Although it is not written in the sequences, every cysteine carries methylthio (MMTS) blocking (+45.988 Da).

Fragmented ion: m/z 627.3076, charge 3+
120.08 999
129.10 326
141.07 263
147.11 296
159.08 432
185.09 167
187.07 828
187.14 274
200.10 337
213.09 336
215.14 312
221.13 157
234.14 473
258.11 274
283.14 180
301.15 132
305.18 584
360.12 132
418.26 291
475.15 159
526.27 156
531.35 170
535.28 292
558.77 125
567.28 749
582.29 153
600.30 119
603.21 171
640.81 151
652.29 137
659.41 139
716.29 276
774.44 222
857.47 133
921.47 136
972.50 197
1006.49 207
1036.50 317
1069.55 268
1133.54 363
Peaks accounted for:
120.08,immonium F
129.10,y1-H2O
147.11,y1
159.08,a2
185.09,int PD-CO
187.07,b2
187.14,int TL-CO
200.10,int AQ
213.09,int PD
215.14,int TL
234.14,y2
258.11,b3
283.14,int AQT-H2O
301.15,int AQT
305.18,y3
360.12,int PDM[+15.9949]
418.26,y4
475.15,int PDM[+15.9949]D
531.35,y5
535.28,y10-CH4SO++
567.28,y10++
582.29,b6-H2O
600.30,b6
603.21,int PDM[+15.9949]DQ
640.81,y11++
659.41,y6
716.29,int PDM[+15.9949]DQL
774.44,y7
857.47,y8-CH4SO
921.47,y8
972.50,y9-CH4SO
1036.50,y9
1069.55,y10-CH4SO
1133.54,y10
Proposed peptides:
1) GEAQTLFPDM[+15.9949]DQLIASK - 0.99
Molecular formula: C81H130N20O29S
Monoisotopic mass: 1878.9033 Da
Precursor error: -1.3 ppm
Matched intensity: 91%
Backbone bonds with an ion: 13 of 16
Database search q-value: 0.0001
From protein: Uncharacterized protein (AXG93_2294s1090, A0A176WFB3)
Taxon: Marchantia polymorpha
Neutral mass: 1878.901 Da

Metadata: The biological source of the sample is Marchantia polymorpha. The peptides result from digestion with trypsin. Note that the data were acquired on Orbitrap Exploris 480 with HCD fragmentation.